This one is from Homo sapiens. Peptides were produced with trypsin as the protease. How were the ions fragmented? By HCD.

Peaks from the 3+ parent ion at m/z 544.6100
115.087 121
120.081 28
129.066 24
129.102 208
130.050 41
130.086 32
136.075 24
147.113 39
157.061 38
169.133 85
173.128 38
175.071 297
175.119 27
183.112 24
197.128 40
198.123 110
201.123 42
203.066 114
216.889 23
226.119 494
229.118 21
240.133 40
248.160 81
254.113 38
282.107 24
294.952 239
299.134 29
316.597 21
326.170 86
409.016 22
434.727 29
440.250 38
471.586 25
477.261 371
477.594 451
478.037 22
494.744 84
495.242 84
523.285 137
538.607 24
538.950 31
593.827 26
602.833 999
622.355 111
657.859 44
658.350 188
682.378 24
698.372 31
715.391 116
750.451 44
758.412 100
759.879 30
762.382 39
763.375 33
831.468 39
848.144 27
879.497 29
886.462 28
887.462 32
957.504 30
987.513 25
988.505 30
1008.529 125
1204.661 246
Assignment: DSPQPVEEKVGAFTK
Est. probability: 0.90
Monoisotopic mass: 1630.8203 Da | Precursor error: -7.4 ppm | Bonds covered: 9 of 14 | Protein match: Ubiquinol-cytochrome c reductase complex assembly factor 1 (UQCC1, Q9NVA1) | Position in protein: 81-95 | Protein's organism: Homo sapiens | Order not shown by the fragments: D1-S2, P3-Q4, P5-V6, G11-F13
Fragment ions: 120.08 Imm-F, 129.07 internal GA, 129.10 y1-H2O, 130.09 y1-NH3, 147.11 y1, 169.13 internal PV-CO, 175.07 a2, 197.13 internal PV, 198.12 internal PQ-CO, 201.12 internal VE-CO, 203.07 b2, 226.12 internal PQ, 229.12 internal VE, 248.16 y2, 282.11 b3-H2O, 326.17 internal PVE, 440.25 y8^2, 477.26 y13^3, 477.59 y13^3 M+1, 523.29 y5, 538.61 prec-H2O^3, 593.83 y11-H2O^2, 602.83 y11^2, 622.36 y6, 657.86 y12-H2O^2, 658.35 y12-NH3^2, 682.38 internal PVEEKV, 715.39 y13^2, 750.45 y7, 879.50 y8, 1008.53 y9, 1204.66 y11